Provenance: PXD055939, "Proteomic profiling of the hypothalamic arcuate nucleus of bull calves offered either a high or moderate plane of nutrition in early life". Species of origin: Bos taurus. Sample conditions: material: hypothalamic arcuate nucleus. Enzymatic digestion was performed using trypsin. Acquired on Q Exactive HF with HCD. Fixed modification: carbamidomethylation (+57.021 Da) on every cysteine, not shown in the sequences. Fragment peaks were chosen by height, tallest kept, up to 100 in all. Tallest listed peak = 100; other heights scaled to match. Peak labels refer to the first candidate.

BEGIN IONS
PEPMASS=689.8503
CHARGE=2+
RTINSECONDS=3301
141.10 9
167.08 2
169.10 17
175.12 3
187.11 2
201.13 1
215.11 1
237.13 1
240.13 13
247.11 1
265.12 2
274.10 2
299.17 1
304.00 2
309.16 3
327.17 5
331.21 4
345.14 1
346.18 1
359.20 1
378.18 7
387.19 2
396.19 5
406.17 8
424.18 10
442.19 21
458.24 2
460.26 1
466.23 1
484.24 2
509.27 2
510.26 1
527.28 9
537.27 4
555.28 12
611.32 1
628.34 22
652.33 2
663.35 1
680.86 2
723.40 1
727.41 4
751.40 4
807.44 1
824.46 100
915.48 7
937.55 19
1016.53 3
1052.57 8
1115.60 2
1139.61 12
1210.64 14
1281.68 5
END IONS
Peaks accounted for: y7 663.35, b2 +DV 215.11, b4 +AT 387.19, a2 187.11
Candidates, best first:
1. DVATETVGTGIMGK: 0.60